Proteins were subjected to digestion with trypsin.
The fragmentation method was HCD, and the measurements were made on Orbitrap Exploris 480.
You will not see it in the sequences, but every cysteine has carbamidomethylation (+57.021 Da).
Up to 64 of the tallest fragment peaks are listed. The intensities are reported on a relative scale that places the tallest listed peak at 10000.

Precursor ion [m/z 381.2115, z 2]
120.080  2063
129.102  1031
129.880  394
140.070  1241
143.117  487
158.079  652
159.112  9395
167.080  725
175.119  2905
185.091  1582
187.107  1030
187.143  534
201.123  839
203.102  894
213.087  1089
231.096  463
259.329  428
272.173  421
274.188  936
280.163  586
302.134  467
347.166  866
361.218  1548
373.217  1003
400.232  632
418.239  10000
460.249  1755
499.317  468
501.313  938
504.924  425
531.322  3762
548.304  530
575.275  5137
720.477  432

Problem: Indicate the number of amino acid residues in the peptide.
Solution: Residue count: 7.

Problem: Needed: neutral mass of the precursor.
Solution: The calculation (m/z − 1.00728) × 2 returns 760.408 Da.

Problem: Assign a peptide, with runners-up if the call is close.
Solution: ETLGSVR
Match confidence: high
Also possible: none in contention

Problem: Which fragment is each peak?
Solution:
y1	175.119
a2	203.102
b2-H2O	213.087
b2	231.096
y2	274.188
y3	361.218
y4-H2O	400.232
y4	418.239
y5	531.322

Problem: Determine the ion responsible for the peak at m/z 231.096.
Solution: m/z: 231.096 | Ion: b2 | Description: the first 2 residues (ET), charge 1+

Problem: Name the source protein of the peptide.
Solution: Histidine kinase/HSP90-like ATPase domain-containing protein (hsp-75, Q2L6Y6), residues 549 to 555.

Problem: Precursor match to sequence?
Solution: That is an error of +0.7 ppm, since the calculated m/z is 381.2112.